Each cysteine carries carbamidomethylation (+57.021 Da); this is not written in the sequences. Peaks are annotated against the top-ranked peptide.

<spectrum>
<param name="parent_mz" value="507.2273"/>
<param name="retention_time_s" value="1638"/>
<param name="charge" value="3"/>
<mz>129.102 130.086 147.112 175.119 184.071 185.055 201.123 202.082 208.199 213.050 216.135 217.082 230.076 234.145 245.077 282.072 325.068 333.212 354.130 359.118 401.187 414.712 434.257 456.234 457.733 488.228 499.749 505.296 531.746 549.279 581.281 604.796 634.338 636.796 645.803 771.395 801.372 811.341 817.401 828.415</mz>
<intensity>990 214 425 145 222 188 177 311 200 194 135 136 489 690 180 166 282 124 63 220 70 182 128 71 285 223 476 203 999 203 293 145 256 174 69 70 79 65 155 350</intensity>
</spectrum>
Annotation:
* 129.102 = y1-18
* 130.086 = y1-17
* 147.112 = y1
* 201.123 = TV internal
* 202.082 = a2
* 213.050 = b2-17
* 216.135 = y2-18
* 217.082 = DE-28 internal
* 230.076 = b2
* 234.145 = y2
* 245.077 = DE internal
* 333.212 = y3
* 359.118 = b3
* 414.712 = y8(2+)
* 434.257 = y4
* 456.234 = y9-64(2+)
* 488.228 = y9(2+)
* 499.749 = y10-64(2+)
* 505.296 = y5
* 531.746 = y10(2+)
* 549.279 = y11-64(2+)
* 581.281 = y11(2+)
* 634.338 = y6
* 636.796 = y12-18(2+)
* 645.803 = y12(2+)
* 771.395 = y7
* 828.415 = y8
Peptide: NDEVSM(ox)GHEATVSK
Match confidence: 99%
Other contenders: -
Theoretical neutral mass: 1518.6620 Da
Share of listed intensity explained: 79%
Cleavages seen: 12 of 13
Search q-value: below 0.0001
Source protein: Fe-S cluster assembly protein SufB (RAM_14380, A0A9R0U827)
Protein's organism: Amycolatopsis mediterranei
Order not fixed by the main ion series: N1-D2

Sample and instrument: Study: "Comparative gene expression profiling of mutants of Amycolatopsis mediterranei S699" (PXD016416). The sample is from Amycolatopsis mediterranei S699. Conditions of this sample: material: cells. Digestion was done with trypsin. Source instrument: Q Exactive.